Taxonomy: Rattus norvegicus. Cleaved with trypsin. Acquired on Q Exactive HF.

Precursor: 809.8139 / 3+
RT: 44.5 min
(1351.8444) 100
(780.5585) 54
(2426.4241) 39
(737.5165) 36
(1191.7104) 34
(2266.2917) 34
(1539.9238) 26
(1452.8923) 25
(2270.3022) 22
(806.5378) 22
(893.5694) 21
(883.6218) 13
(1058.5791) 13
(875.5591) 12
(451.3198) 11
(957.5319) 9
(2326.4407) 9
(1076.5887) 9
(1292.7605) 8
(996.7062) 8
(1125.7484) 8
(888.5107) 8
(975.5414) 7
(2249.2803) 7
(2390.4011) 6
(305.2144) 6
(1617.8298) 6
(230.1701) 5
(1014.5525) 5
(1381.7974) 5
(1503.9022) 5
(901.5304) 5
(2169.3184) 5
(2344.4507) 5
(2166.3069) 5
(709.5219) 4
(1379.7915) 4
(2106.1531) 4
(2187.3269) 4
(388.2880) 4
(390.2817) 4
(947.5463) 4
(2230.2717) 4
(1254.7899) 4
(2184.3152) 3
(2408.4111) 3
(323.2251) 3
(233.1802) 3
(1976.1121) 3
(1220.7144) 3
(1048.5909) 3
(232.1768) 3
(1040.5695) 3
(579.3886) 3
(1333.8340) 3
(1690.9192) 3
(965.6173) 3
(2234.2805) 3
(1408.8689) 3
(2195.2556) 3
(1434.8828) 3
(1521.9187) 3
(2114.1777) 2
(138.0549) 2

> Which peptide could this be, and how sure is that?
  (+304.21)-K(+304.21)C(+47.98)STPEEIK(+304.21)K(+304.21) | 0.90

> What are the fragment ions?
m/z 305.2144: whole tag
m/z 451.3198: y1
m/z 709.5219: a1
m/z 737.5165: b1
m/z 883.6218: y2
m/z 888.5107: b2
m/z 901.5304: int. PEEIK(+304.21)
m/z 947.5463: a3
m/z 957.5319: b3-H2O
m/z 975.5414: b3
m/z 996.7062: y3
m/z 1048.5909: a4
m/z 1058.5791: b4-H2O
m/z 1076.5887: b4
m/z 1125.7484: y4
m/z 1254.7899: y5
m/z 1333.8340: y6-H2O
m/z 1351.8444: y6
m/z 1434.8828: y7-H2O
m/z 1452.8923: y7
m/z 1521.9187: y8-H2O
m/z 1539.9238: y8
m/z 1690.9192: y9

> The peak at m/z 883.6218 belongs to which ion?
The ion y2 gives the peak at m/z 883.6218; it corresponds to the last 2 residues (KK), charge 1+.

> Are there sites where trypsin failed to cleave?
2 altogether: after K1 and K9.

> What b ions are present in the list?
b1, b2, b3 and b4.

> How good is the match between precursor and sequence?
Calc. m/z 809.8138, error +0.1 ppm.